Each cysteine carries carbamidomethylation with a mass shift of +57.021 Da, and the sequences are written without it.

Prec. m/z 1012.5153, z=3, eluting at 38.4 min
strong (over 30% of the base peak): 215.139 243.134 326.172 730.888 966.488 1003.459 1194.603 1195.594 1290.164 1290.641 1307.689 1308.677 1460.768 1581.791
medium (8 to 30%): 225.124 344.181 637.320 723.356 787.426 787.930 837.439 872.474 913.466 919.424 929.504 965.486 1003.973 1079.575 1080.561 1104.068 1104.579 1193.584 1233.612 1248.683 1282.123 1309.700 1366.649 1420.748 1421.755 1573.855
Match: EITINEESDFNGIIPDHVQK(+226.08)IIER, probability 30% / something else, probability 70%
Fragment annotation: 1460.768 is y10 | 215.139 is a2 | 243.134 is b2 | 326.172 is b3-H2O | 730.888 is y10^2 | 1573.855 is y11 | 1104.579 is y17^2 iso1 | 344.181 is b3 | 1003.973 is b18-NH3^2 | 787.930 is y11^2 iso1 | 225.124 is b2-H2O | 929.504 is y14^2 | 1248.683 is y8 | 1104.068 is y17^2 | 787.426 is y11^2 | 872.474 is y13^2

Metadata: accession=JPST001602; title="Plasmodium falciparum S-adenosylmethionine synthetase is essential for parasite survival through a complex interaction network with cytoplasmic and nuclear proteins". Enzymatic digestion was performed using trypsin. Tandem mass spectra were obtained by HCD.